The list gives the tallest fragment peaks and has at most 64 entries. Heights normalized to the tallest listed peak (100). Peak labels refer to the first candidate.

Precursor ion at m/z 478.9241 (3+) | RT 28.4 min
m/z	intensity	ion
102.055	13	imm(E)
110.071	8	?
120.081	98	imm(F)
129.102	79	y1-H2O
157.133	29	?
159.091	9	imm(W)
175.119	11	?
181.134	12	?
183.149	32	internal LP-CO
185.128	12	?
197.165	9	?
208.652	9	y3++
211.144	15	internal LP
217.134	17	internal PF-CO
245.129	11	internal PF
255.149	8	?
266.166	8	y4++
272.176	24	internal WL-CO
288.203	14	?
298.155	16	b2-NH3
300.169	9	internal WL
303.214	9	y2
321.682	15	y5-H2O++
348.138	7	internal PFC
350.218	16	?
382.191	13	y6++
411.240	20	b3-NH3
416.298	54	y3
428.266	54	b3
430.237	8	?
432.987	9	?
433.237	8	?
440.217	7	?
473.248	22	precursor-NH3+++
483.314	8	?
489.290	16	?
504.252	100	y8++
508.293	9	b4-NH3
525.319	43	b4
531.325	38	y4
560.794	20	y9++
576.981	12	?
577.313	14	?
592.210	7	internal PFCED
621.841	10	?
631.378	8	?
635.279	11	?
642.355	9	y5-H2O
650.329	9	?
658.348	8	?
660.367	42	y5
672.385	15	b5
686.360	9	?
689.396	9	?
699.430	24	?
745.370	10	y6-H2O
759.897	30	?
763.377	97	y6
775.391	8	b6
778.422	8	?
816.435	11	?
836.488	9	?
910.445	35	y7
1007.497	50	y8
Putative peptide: KWLPFCEDLRK
Match confidence: very likely, 85%
Runners-up: KWLPFCEDIRK, long shot, 15%
Modified residues: none
Chemical formula: C67H103N17O16S
Matched intensity: 75%
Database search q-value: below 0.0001
Observed mass: 1433.750 Da
Order not shown by the fragments: K1-W2, R10-K11

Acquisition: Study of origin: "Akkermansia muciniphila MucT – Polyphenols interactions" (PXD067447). The sample was taken from Akkermansia muciniphila ATCC BAA-835. Recorded for this sample: strain: MucT (ATCC BAA-835); material: cells; medium: basal medium; treatment: vehicle control; time: 21 h. Digested with trypsin. The measurements used Orbitrap Exploris 480 as the mass spectrometer and HCD for fragmentation.